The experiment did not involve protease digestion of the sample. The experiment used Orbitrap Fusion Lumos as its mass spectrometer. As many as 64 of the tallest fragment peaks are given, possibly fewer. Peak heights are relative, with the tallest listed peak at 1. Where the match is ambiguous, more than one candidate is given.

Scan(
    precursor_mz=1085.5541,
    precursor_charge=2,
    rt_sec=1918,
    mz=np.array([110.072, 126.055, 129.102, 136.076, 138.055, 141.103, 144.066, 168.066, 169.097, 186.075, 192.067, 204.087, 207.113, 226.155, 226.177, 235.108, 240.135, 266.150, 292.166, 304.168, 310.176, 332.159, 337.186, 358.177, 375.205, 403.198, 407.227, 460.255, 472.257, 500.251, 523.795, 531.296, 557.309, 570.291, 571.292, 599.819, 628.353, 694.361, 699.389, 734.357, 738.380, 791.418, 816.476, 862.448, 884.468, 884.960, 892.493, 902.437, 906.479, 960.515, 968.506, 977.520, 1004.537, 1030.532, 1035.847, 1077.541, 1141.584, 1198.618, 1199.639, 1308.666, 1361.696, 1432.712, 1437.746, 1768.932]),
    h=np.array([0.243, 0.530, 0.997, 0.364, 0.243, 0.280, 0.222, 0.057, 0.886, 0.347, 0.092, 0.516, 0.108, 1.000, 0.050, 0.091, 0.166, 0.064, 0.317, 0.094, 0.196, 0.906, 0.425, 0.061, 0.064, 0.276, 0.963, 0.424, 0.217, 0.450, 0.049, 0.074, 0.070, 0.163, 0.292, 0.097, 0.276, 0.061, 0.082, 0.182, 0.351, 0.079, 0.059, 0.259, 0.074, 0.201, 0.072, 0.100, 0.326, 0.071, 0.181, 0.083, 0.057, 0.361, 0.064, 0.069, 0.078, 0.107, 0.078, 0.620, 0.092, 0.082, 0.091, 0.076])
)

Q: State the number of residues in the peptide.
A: 20 residues.

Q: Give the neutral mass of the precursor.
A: Take the m/z, subtract 1.00728, multiply what remains by 2, and you get 2169.094 Da.

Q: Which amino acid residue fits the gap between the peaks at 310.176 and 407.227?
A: A difference of 97.051 is observed; it matches proline (P), residue mass 97.053.

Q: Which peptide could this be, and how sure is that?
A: YPAAPAYKPAYAPAPAYPKY (95%)

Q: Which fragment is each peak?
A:
m/z 310.176: y2
m/z 407.227: y3
m/z 570.291: y4
m/z 738.380: y6
m/z 906.479: y8
m/z 977.520: y9
m/z 1308.666: y12
m/z 884.468: y16^2+
m/z 332.159: b3
m/z 403.198: b4
m/z 500.251: b5
m/z 571.292: b6
m/z 734.357: b7
m/z 862.448: b8
m/z 1030.532: b10
m/z 1361.696: b13
m/z 1432.712: b14
m/z 292.166: y2-18
m/z 304.168: a3
m/z 375.205: a4
m/z 472.257: a5
m/z 240.135: int. PAA
m/z 266.150: int. PAP
m/z 337.186: int. PAAP
m/z 460.255: int. PAYK
m/z 557.309: int. PAYKP
m/z 136.076: Y immonium

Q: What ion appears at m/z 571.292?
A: What appears at m/z 571.292 is b6, namely the first 6 residues (YPAAPA), charge 1+.

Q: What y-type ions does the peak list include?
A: y2, y3, y4, y6, y8, y9, y12 and y16.

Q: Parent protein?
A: LOW QUALITY PROTEIN: cuticle protein 19.8-like (LOC103504905, A0A3Q0IIW2), residues 297 to 316.

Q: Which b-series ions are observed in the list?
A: b3, b4, b5, b6, b7, b8, b10, b13 and b14.